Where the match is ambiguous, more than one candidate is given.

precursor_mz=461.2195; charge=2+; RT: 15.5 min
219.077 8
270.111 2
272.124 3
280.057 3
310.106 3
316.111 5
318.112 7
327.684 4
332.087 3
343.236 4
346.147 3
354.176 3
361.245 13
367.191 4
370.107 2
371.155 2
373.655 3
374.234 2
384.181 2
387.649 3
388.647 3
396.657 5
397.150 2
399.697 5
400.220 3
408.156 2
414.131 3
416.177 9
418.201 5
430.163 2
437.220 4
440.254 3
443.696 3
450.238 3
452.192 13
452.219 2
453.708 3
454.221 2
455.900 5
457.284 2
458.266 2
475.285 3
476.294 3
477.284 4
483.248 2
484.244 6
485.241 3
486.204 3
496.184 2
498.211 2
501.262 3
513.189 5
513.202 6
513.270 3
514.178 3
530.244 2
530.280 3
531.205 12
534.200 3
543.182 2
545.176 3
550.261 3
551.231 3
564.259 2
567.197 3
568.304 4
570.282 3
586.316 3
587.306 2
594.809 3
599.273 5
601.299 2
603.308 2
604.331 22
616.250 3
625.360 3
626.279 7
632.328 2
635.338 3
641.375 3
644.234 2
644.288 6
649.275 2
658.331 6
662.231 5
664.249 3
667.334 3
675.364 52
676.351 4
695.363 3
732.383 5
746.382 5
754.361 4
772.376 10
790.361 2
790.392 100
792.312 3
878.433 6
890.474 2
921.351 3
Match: MDAENTLK
P(correct): 99%
Mods: none; Explained intensity: 47%; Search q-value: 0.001; Measured neutral mass: 920.424 Da
Matched peaks: y7 (790.392), y6 (675.364), y5 (604.331), y3 (361.245), y7-18 (772.376), int(AENT) (416.177), a2 (219.077), b3 (318.112), y6-17 (658.331), int(DAE) (316.111), y3-18 (343.236), y4 (475.285), y5-18 (586.316), b5-18 (543.182), y4-18 (457.284), y5-17 (587.306), b6-18 (644.234), precursor-18^2+ (452.219), y4-17 (458.266)

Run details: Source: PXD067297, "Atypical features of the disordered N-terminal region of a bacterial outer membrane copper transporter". The sample is from Caulobacter vibrioides NA1000. Experimental condition: strain: NA1000; medium: PYE. Digestion: trypsin. Acquired on timsTOF Pro.